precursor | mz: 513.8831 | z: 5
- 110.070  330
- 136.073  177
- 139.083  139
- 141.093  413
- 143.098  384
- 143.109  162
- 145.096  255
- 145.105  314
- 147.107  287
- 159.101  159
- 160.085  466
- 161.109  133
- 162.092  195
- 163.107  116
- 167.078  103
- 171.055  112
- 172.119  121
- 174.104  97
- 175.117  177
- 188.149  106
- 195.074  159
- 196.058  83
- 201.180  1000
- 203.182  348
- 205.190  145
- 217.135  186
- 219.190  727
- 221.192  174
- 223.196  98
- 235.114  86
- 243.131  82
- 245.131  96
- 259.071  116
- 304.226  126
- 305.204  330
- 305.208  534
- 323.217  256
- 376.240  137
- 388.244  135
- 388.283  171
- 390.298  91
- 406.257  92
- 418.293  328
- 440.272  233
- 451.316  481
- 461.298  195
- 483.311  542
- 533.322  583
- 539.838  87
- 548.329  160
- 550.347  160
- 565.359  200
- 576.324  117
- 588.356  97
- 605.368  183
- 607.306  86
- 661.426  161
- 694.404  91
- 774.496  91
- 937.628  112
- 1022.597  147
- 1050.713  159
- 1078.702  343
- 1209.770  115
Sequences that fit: {"(itraq8)-IDK(itraq8)LMIEM(ox)DGTENK(itraq8)": 0.80, "(itraq8)-IDK(itraq8)LM(ox)IEMDGTENK(itraq8)": 0.15}
Observed mass: 2564.379 Da
Peak identities, taking the likeliest candidate: 390.298 -> a1 | 418.293 -> b1 | 451.316 -> y1 | 483.311 -> b3 2+ | 533.322 -> b2 | 548.329 -> y2-NH3 | 565.359 -> y2 | 605.368 -> b5 2+ | 694.404 -> y3 | 937.628 -> a3 | 1050.713 -> a4 | 1078.702 -> b4 | 1209.770 -> b5

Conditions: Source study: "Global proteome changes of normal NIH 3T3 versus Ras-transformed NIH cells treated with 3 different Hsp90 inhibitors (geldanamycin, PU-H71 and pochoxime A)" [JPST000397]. Source species: Mus musculus. Enzyme used for proteolysis: trypsin. Tandem mass spectra were obtained on TripleTOF 5600.